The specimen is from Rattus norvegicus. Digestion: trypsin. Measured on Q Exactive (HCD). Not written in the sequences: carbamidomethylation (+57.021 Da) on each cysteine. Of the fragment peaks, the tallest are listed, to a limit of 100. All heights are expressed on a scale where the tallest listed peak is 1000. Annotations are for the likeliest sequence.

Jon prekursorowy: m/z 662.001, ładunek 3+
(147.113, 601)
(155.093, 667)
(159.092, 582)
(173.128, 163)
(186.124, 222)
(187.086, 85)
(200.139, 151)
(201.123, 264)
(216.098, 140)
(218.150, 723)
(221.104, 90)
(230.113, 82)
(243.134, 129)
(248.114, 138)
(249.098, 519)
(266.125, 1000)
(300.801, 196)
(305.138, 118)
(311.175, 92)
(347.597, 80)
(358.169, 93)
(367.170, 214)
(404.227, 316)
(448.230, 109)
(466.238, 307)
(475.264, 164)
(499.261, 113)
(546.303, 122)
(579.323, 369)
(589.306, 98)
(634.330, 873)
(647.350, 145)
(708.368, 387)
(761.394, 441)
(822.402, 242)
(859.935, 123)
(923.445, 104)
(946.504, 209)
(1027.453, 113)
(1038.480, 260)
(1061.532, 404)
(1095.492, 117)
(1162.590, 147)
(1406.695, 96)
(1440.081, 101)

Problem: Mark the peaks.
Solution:
* 147.113 = y1
* 159.092 = imm W
* 186.124 = internal GK
* 200.139 = y2-H2O
* 201.123 = y2-NH3
* 216.098 = internal NT
* 218.150 = y2
* 230.113 = internal QT
* 243.134 = internal LE
* 248.114 = b2-H2O
* 249.098 = b2-NH3
* 266.125 = b2
* 358.169 = internal NTAA
* 367.170 = b3
* 404.227 = y3
* 448.230 = b4-H2O
* 466.238 = b4
* 475.264 = y4
* 546.303 = y5
* 579.323 = b5
* 647.350 = y6
* 708.368 = b6
* 761.394 = y7
* 822.402 = b7
* 859.935 = y16 2+
* 923.445 = b8
* 946.504 = y9
* 1038.480 = b9
* 1061.532 = y10
* 1095.492 = b10
* 1162.590 = y11

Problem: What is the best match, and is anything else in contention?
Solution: HQTVLENTN(+0.98)GKNTAAWAK
Probability correct: 99%